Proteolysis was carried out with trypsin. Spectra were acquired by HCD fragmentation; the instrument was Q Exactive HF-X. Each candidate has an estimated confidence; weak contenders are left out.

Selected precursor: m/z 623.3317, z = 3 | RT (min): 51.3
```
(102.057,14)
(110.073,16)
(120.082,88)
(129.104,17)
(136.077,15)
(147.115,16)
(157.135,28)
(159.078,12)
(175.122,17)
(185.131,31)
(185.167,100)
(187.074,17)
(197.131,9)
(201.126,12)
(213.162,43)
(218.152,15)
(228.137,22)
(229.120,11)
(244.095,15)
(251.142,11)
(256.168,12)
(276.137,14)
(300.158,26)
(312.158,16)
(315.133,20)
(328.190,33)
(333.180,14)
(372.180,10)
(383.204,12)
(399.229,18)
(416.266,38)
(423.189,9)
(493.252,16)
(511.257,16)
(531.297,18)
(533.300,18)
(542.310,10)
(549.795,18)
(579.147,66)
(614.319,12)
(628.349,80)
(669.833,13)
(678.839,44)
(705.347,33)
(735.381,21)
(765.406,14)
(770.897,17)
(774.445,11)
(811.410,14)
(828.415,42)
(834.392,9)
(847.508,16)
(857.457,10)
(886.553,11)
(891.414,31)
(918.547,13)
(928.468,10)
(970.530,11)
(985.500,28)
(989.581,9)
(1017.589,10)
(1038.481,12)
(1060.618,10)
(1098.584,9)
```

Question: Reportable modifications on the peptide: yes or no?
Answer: Yes, deamidation on N13.

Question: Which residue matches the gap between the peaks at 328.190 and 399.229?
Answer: Measured gap 71.039 versus residue mass 71.037: a match to alanine (A).

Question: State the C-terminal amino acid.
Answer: Residue: arginine (R).

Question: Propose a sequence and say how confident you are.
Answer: {"VLDAIEELGYHPN(deam)AVAR": 0.99}

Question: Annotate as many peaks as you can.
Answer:
175.122: y1
416.266: y4
531.297: y5
628.349: y6
765.406: y7
383.204: y7^2
928.468: y8
985.500: y9
493.252: y9^2
1098.584: y10
549.795: y10^2
614.319: y11^2
678.839: y12^2
735.381: y13^2
770.897: y14^2
828.415: y15^2
213.162: b2
328.190: b3
399.229: b4
669.833: y12-H2O^2
185.167: a2
157.135: int. AI-CO
159.078: int. DA-CO
185.131: int. AI
187.074: int. DA
201.126: int. LD-CO
229.120: int. LD
300.158: int. LDA
372.180: int. IEE
102.057: imm. E
110.073: imm. H
136.077: imm. Y

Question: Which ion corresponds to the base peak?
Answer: The identity of the m/z 185.167 peak is a2: the first 2 residues (VL), charge 1+, minus CO.

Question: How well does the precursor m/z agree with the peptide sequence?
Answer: Calculation gives m/z 623.3231, hence an error of +13.7 ppm.

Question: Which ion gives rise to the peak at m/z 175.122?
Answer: At m/z 175.122 the ion is y1, which denotes the last residue (R), charge 1+.

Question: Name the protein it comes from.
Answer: Catabolite control protein A (ccpA, A0AB35G072, Leuconostoc gelidum), residues 41 to 57; it is shared, with other genes numbering 2.